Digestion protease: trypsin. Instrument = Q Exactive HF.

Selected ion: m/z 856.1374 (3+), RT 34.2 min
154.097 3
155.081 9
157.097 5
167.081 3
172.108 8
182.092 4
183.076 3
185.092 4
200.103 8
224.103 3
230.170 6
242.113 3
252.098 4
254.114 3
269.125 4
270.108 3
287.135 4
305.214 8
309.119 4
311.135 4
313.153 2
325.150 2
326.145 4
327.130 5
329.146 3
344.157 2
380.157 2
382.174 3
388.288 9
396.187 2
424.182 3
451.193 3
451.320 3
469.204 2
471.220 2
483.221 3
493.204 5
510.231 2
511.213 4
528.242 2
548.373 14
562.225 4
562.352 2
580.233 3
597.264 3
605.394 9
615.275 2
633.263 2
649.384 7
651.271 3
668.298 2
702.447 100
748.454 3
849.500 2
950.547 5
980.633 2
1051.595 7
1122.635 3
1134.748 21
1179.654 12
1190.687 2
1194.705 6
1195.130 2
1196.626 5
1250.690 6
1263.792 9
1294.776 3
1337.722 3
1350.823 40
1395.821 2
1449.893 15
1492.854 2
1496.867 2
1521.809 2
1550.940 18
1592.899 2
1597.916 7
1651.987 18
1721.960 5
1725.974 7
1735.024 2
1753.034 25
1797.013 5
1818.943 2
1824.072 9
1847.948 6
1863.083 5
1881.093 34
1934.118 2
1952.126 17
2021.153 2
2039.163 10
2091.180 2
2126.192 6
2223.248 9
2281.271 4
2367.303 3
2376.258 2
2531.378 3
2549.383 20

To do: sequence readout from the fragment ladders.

Precursor (3+) at m/z 856.1374: neutral mass 2565.390 Da.

y ladder from the C-terminus, baseline water + proton = 19.018:
y1 451.320: +432.302 = K(+304.21)
y2 548.373: +97.053 = P
y3 605.394: +57.021 = G
y4 702.447: +97.053 = P
y5 1134.748: +432.301 = K(+304.21)
y6 1263.792: +129.044 = E
y7 1350.823: +87.031 = S
y8 1449.893: +99.070 = V
y9 1550.940: +101.047 = T
y10 1651.987: +101.047 = T
y11 1753.034: +101.047 = T
y12 1824.072: +71.038 = A
y13 1881.093: +57.021 = G
y14 1952.126: +71.033 = A
y15 2039.163: +87.037 = S
y16 2126.192: +87.029 = S
y17 2223.248: +97.056 = P
y19 2367.303: +144.055 = a gap, perhaps G + S
Remaining mass between the last y ion and MH+: 199.09 = a gap, perhaps A + Q

b series, N-terminal end first, starting from the mass of a proton (1.007):
b2 200.103: +199.096 = a gap, perhaps A + Q
b3 287.135: +87.032 = S
b4 344.157: +57.022 = G
b6 528.242: +184.085 = a gap, perhaps P + S
b7 615.275: +87.033 = S

That gives <199.096>SGPSSAGATTTVSEK(+304.21)PGPK(+304.21); these steps do not settle the rest.

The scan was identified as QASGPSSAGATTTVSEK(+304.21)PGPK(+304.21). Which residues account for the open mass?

199.096 = QA (calculated 199.096)
Calculated mass 2565.390 Da; observed 2565.390 Da.

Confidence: 0.99
Fragment ions: 451.32 -> y1 +K(+304.21), 548.37 -> y2 +P, 605.39 -> y3 +G, 702.45 -> y4 +P, 1134.75 -> y5 +K(+304.21), 1263.79 -> y6 +E, 1350.82 -> y7 +S, 1449.89 -> y8 +V, 1550.94 -> y9 +T, 1651.99 -> y10 +T, 1753.03 -> y11 +T, 1824.07 -> y12 +A, 1881.09 -> y13 +G, 1952.13 -> y14 +A, 2039.16 -> y15 +S, 2126.19 -> y16 +S, 2223.25 -> y17 +P, 2367.30 -> y19 +SG, 200.10 -> b2 +QA, 287.14 -> b3 +S, 344.16 -> b4 +G, 528.24 -> b6 +PS, 615.28 -> b7 +S, 1735.02 -> y11-H2O, 1863.08 -> y13-H2O, 1934.12 -> y14-H2O, 2021.15 -> y15-H2O, 182.09 -> b2-H2O, 183.08 -> b2-NH3, 269.13 -> b3-H2O, 270.11 -> b3-NH3, 326.15 -> b4-H2O, 327.13 -> b4-NH3, 424.18 -> b5-NH3, 510.23 -> b6-H2O, 511.21 -> b6-NH3, 597.26 -> b7-H2O, 668.30 -> b8-H2O, 172.11 -> a2, 155.08 -> int. GP, 157.10 -> int. PS-CO, 167.08 -> int. PS-H2O, 185.09 -> int. PS, 224.10 -> int. SGP-H2O, 242.11 -> int. SGP, 313.15 -> int. ASGP, 329.15 -> int. SGPS, 471.22 -> int. PSSAGA, 562.35 -> int. EK(+304.21), 649.38 -> int. SEK(+304.21), 748.45 -> int. VSEK(+304.21), 305.21 -> cleaved tag